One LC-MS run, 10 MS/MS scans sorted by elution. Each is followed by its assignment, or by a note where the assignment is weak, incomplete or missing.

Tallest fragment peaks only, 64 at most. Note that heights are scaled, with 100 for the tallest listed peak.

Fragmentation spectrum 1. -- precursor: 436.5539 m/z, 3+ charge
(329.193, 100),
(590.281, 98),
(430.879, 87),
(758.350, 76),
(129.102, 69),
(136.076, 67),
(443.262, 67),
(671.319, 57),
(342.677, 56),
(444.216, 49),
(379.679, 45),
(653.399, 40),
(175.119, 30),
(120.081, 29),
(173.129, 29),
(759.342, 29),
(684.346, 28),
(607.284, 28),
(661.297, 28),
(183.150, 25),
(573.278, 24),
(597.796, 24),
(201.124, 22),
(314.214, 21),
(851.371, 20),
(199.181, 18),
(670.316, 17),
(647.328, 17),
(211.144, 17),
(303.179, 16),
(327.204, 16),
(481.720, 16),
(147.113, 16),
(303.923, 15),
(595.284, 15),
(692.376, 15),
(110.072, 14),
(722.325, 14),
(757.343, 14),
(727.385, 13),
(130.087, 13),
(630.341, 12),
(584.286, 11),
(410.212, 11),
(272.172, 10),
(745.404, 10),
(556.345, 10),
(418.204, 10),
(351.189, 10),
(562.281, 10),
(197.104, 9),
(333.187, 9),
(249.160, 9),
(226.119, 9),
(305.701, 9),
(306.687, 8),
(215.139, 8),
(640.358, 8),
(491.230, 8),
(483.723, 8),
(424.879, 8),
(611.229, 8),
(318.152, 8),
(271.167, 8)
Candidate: KGRPFDYN[+0.9840]GPR [near certain]
Chemical formula: C58H86N18O17 | Calculated mass: 1306.6418 Da | Bond coverage: 7 of 10
Fragment annotation:
329.19 y3
590.28 y10^2
430.88 precursor-NH3^3
136.08 Imm-Y
342.68 b6-NH3^2
444.22 y4
175.12 y1
120.08 Imm-F
684.35 b6-NH3
607.28 y5
851.37 y7-H2O
481.72 b8-NH3^2
272.17 y2
351.19 b6^2
483.72 y8^2

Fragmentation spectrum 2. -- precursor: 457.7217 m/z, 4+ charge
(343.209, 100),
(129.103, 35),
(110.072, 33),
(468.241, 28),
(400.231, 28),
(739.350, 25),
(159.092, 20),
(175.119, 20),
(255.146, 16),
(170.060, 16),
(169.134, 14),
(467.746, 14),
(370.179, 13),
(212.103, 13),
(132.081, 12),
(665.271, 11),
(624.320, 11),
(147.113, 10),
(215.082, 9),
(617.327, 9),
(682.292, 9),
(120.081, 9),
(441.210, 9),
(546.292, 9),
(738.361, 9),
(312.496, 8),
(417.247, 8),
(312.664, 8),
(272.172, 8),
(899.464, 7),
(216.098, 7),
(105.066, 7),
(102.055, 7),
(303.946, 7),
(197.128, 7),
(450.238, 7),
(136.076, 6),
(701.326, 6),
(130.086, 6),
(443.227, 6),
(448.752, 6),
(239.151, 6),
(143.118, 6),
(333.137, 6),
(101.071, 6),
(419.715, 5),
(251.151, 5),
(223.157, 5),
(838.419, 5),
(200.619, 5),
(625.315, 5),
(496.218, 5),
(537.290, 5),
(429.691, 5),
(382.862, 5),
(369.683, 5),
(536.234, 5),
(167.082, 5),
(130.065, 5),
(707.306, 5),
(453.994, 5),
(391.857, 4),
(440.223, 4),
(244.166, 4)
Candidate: WATHGEPNPVN[+0.9840]SHPQR [near certain]
Chemical formula: C79H114N26O25 | Calculated mass: 1826.8448 Da | Bond coverage: 8 of 15
Fragment annotation:
110.07 Imm-H
468.24 y8^2
400.23 y3
739.35 y6
159.09 Imm-W
175.12 y1
370.18 y6^2
624.32 y5
682.29 b6
312.50 y8^3
312.66 y5^2
102.06 Imm-E
101.07 Imm-Q
419.72 y7^2
838.42 y7
200.62 y3^2
537.29 y4
382.86 y10^3

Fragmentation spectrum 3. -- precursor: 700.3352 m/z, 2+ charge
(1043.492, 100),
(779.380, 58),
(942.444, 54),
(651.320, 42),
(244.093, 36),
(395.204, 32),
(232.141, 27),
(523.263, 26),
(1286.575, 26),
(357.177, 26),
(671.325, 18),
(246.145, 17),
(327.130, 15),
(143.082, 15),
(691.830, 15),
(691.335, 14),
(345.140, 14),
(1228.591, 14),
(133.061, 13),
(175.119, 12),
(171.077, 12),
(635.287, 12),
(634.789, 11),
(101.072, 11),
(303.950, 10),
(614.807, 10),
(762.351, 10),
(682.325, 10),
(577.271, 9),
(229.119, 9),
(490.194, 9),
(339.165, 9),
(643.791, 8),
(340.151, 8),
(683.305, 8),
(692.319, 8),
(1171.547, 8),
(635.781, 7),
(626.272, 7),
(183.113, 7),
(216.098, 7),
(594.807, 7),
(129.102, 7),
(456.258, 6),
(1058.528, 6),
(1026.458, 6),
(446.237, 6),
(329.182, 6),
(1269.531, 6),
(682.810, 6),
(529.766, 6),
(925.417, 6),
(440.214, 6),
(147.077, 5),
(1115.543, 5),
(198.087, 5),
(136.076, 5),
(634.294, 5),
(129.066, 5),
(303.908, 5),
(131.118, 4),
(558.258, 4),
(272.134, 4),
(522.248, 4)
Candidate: IN[+0.9840]QTYQQQYGR [near certain]
Chemical formula: C60H90N18O21 | Calculated mass: 1398.6528 Da | Bond coverage: 10 of 10
Fragment annotation:
1043.49 y8
779.38 y6
942.44 y7
651.32 y5
244.09 internal N[+0.9840]Q
395.20 y3
232.14 y2
523.26 y4
1286.58 y10
357.18 b3
327.13 internal N[+0.9840]QT-H2O
691.34 precursor-H2O^2
345.14 internal N[+0.9840]QT
175.12 y1
635.29 y10-H2O^2 13C
634.79 y10-H2O^2
101.07 Imm-Q
762.35 y6-NH3
577.27 y9-H2O^2
229.12 b2
339.17 b3-H2O
643.79 y10^2
340.15 b3-NH3
1171.55 y9
216.10 internal N[+0.9840]Q-CO
1026.46 y8-NH3
329.18 a3
925.42 y7-NH3
440.21 b4-H2O
136.08 Imm-Y
634.29 y5-NH3
522.25 y8^2

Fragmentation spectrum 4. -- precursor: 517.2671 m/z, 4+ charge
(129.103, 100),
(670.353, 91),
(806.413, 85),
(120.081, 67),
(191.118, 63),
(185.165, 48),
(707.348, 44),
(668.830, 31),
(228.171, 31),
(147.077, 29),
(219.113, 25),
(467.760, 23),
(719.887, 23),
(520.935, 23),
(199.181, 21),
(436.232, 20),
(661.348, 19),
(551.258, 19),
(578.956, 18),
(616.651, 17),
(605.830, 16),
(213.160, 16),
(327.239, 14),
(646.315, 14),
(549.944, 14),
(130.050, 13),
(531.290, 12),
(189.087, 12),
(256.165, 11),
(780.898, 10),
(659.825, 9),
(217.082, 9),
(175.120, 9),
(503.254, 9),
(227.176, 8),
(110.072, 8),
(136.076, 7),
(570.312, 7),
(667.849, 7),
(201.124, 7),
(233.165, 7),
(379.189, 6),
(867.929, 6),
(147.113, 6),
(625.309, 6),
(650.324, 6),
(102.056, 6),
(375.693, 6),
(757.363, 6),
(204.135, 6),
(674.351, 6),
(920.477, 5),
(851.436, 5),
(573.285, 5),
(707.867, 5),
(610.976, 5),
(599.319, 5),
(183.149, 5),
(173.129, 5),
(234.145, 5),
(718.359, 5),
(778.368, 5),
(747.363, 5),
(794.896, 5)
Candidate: AFLSSPEHVNRPIN[+0.9840]GNGKQ [likely]; AFLSSPEHVN[+0.9840]RPINGNGKQ [long shot]
The peaks do not settle the modification site.
Fragment annotation for the leading candidate:
120.08 Imm-F
191.12 a2
147.08 y1
219.11 b2
520.94 y14^3
578.96 b16^3
616.65 y17^3
549.94 y15^3
130.05 y1-NH3
780.90 y14^2
659.83 b12-NH3^2
503.25 y5
110.07 Imm-H
667.85 y12^2
867.93 b16^2
102.06 Imm-E
599.32 y11^2

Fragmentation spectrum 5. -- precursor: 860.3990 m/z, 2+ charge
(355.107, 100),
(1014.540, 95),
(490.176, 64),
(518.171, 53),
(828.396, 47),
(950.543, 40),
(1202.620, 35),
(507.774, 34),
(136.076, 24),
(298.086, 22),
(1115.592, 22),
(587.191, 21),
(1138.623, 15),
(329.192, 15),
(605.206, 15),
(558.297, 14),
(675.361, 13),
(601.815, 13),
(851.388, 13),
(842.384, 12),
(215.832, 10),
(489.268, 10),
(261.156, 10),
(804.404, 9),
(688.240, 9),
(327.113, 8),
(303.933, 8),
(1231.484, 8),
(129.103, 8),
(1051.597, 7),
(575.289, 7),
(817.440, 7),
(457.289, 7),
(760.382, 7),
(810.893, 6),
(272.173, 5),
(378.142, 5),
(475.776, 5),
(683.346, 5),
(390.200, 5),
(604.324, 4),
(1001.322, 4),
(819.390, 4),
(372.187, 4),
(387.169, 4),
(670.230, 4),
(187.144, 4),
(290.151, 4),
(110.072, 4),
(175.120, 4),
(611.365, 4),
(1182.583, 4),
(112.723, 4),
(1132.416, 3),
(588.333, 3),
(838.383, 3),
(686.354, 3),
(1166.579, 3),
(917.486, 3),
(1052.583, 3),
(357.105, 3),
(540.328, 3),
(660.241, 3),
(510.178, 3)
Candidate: C[+39.9949]GPGYSTPLEAM[+15.9949]KGPR [likely]
Fragment annotation:
355.11 b4
1014.54 y9
490.18 a5
518.17 b5
828.40 precursor-CH4SO^2
950.54 y9-CH4SO
1202.62 y11
507.77 y9^2
136.08 Imm-Y
298.09 b3
1115.59 y10
587.19 b6-H2O
1138.62 y11-CH4SO
329.19 y3
605.21 b6
558.30 y10^2
675.36 y6
601.82 y11^2
851.39 precursor-H2O^2
804.40 y7
688.24 b7-H2O
327.11 a4
1051.60 y10-CH4SO
457.29 y4
760.38 y14^2
272.17 y2
475.78 y9-CH4SO^2
683.35 y12^2
604.32 y5
175.12 y1
611.37 y6-CH4SO
686.35 internal PLEAM[+15.9949]K
917.49 y8
540.33 y5-CH4SO

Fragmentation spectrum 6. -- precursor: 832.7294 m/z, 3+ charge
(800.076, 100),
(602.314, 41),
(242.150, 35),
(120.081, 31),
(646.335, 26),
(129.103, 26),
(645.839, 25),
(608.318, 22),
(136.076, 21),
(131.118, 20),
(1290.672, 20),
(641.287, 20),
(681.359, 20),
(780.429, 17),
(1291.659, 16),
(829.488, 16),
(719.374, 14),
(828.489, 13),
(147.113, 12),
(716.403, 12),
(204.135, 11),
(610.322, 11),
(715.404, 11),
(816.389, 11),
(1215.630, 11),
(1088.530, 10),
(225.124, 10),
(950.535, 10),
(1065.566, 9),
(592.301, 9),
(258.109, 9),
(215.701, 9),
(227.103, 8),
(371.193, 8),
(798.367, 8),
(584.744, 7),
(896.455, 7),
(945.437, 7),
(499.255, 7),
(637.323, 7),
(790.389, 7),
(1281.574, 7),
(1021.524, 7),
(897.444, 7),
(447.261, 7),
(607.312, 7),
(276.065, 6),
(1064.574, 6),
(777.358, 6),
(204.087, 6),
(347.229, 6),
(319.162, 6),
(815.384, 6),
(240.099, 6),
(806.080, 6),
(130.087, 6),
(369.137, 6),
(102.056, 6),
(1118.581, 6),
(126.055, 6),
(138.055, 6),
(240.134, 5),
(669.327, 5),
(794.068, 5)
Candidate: RMS[+79.9663]LEGREELPPSVLDEMSLK [likely]
Fragment annotation:
800.08 precursor-H3PO4^3
129.10 y1-H2O
608.32 y11^2
641.29 b10^2
681.36 y18^3
147.11 y1
1215.63 y11
592.30 b10-H3PO4^2
584.74 b9^2
896.46 b16-H3PO4^2
945.44 b16^2
1281.57 b10
1021.52 y9
607.31 y5
347.23 y3
130.09 y1-NH3
369.14 b6-NH3^2
102.06 Imm-E
1118.58 y10

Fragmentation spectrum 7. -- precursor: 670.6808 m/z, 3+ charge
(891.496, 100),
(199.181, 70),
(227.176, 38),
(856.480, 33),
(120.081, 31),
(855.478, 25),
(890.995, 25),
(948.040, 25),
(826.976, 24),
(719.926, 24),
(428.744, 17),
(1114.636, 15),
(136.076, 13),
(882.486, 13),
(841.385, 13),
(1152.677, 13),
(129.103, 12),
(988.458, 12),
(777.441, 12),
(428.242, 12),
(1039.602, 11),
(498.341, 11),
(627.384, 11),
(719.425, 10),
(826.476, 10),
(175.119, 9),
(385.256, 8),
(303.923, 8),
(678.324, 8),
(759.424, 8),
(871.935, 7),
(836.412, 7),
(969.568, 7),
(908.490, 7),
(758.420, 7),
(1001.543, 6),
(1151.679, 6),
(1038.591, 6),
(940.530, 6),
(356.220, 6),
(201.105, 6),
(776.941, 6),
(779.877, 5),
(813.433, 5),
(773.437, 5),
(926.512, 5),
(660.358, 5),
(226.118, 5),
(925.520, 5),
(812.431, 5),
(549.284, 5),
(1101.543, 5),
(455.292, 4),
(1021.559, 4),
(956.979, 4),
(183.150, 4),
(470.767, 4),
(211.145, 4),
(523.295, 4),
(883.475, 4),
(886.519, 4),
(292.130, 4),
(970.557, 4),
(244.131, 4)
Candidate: DKYQILFLFYEDMKR via the M+1 peak [very likely]
Chemical formula: C95H141N21O25S | Calculated mass: 2008.0128 Da | Bond coverage: 7 of 14
Fragment annotation:
120.08 Imm-F
136.08 Imm-Y
841.39 y6
988.46 y7
175.12 y1
678.32 y5
908.49 b7
779.88 b12-NH3^2
226.12 b2-H2O
549.28 y4
1101.54 y8
244.13 b2

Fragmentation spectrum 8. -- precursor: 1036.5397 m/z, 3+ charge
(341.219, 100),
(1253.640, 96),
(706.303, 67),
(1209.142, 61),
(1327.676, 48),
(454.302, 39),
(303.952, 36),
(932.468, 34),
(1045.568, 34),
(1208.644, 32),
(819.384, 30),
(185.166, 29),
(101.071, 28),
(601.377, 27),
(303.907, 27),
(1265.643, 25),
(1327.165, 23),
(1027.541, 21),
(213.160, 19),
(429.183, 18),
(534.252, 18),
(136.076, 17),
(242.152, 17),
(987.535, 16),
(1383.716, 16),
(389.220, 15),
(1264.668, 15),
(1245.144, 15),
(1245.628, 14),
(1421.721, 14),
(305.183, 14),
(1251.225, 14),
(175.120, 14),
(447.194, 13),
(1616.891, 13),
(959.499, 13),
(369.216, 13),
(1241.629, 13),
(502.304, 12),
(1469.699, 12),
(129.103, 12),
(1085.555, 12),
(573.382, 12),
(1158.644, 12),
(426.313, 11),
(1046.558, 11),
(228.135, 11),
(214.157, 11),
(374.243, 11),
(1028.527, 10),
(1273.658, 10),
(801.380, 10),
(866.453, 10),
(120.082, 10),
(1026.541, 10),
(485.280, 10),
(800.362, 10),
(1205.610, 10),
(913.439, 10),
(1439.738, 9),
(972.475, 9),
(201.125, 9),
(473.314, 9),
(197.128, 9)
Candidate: LVQLFPSDTTLKNDLGVGYLLLGDNDSAK via the M+1 peak [toss-up]; LVQLFPSDTTLKN[+0.9840]DLGVGYLLLGDNDSAK [long shot]
A deamidated peptide is hard to tell from a heavier isotope of the unmodified one.
Fragment annotation for the leading candidate:
341.22 b3
1253.64 y24^2
706.30 y7
1327.68 y25^2 13C
454.30 b4
932.47 y9
1045.57 y10
819.38 y8
185.17 a2
101.07 Imm-Q
601.38 b5
1265.64 y12
1327.17 y25^2
1027.54 y10-H2O
213.16 b2
534.25 y5
136.08 Imm-Y
242.15 internal QL
1383.72 y26^2
389.22 internal QLF
1421.72 y14
305.18 y3
129.10 y1-H2O
1085.56 b10-NH3
228.14 internal VQ
214.16 internal QL-CO
1028.53 y10-NH3
801.38 y8-H2O
120.08 Imm-F
201.13 y2-NH3

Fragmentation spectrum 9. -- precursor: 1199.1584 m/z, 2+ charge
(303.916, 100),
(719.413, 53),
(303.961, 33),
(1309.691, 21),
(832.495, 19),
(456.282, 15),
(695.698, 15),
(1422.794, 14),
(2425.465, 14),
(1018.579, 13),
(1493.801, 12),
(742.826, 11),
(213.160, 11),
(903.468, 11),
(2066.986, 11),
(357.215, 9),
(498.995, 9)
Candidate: VIATYQNIALYQWLPSFLQK via the M+1 peak [very likely]
Chemical formula: C116H174N26O29 | Calculated mass: 2395.2940 Da | Bond coverage: 7 of 19
Fragment annotation:
719.41 y6
1309.69 y10
832.50 y7
1422.79 y11
1018.58 y8
1493.80 y12
213.16 b2

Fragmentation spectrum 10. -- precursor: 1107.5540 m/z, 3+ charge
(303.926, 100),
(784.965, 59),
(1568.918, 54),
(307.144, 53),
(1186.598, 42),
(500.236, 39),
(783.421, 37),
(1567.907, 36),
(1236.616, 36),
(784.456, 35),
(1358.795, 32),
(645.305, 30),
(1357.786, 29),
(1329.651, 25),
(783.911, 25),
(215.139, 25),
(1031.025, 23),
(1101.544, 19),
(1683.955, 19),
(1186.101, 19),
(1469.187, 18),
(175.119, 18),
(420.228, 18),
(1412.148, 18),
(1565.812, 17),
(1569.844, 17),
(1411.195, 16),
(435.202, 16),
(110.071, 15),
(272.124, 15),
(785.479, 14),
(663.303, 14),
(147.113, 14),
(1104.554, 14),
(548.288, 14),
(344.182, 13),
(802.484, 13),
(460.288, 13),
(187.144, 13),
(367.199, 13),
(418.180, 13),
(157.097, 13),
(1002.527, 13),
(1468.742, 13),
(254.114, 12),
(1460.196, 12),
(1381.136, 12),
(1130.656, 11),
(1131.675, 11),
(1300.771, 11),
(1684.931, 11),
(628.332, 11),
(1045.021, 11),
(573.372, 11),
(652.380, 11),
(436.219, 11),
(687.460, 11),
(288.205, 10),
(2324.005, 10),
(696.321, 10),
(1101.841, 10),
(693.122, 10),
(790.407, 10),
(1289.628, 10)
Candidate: PSSLDYWTYFGSLTHPPLHESVTWVIC[+57.0215]K [very likely]
Chemical formula: C156H222N36O43S | Calculated mass: 3319.6012 Da | Bond coverage: 13 of 27
Fragment annotation:
307.14 y2
1186.60 y20^2 13C
500.24 b5
783.42 y13^2
1236.62 y21^2
1329.65 y22^2
1031.03 y18^2
1101.54 precursor-H2O^3
1186.10 y20^2
420.23 y3
1565.81 y13
1411.20 y23^2
110.07 Imm-H
272.12 b3
663.30 b6
147.11 y1
1104.55 y19^2
367.20 b4-H2O
157.10 a2
1002.53 y17^2
1468.74 y12
254.11 b3-H2O
1460.20 y24-NH3^2

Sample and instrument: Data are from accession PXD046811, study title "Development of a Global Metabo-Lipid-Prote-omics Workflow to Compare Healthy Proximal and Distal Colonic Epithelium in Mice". Species sampled: Mus musculus. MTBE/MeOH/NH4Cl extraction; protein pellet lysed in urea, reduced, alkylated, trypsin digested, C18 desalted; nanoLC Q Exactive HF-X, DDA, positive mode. Conditions of this sample: genotype: wild type; health: healthy. Digestion of the proteins employed trypsin. The measurements used Q Exactive HF-X as the mass spectrometer and HCD for fragmentation.